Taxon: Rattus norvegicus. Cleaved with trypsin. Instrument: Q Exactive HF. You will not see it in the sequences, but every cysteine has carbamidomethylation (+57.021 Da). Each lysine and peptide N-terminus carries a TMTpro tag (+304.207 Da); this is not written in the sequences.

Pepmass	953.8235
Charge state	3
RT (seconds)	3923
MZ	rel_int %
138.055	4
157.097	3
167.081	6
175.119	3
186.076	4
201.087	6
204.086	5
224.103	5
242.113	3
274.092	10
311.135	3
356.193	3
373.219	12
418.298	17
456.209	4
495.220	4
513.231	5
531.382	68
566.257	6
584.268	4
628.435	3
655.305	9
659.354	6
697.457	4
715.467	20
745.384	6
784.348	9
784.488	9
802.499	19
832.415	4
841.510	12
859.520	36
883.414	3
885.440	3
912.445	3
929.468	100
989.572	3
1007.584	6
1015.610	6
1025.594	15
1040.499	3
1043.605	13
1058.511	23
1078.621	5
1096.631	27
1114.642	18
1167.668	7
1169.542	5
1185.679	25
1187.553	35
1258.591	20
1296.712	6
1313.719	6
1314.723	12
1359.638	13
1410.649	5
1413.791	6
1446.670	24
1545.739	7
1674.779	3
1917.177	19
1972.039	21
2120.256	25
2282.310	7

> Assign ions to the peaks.
175.119 → y1 +R
373.219 → y3 +PT
745.384 → y7
832.415 → y8 +S
929.468 → y9 +P
1058.511 → y10 +E
1187.553 → y11 +E
1258.591 → y12 +A
1359.638 → y13 +T
1446.670 → y14 +S
1545.739 → y15 +V
1674.779 → y16 +E
418.298 → b1 +L
531.382 → b2 +L
628.435 → b3 +P
715.467 → b4 +S
802.499 → b5 +S
859.520 → b6 +G
1043.605 → b8 +PS
1114.642 → b9 +A
1185.679 → b10 +A
1314.723 → b11 +E
1413.791 → b12 +V
356.193 → y3-NH3
912.445 → y9-NH3
1040.499 → y10-H2O
1169.542 → y11-H2O
697.457 → b4-H2O
784.488 → b5-H2O
841.510 → b6-H2O
1025.594 → b8-H2O
1096.631 → b9-H2O
1167.668 → b10-H2O
1296.712 → b11-H2O
1015.610 → a8
201.087 → internal AE
224.103 → internal SGP-H2O
242.113 → internal SGP
456.209 → internal PSAAE
513.231 → internal PSSGPS

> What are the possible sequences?
LLPSSGPSAAEVSTAEEPSSPSTPTR (confidence 99%)

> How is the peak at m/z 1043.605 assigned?
At m/z 1043.605: b8, corresponding to the first 8 residues (LLPSSGPS), charge 1+.

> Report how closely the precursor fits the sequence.
That is an error of +0.6 ppm, since the calculated m/z is 953.8229.

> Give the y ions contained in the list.
y1, y3, y7, y8, y9, y10, y11, y12, y13, y14, y15 and y16.

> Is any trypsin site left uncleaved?
Zero.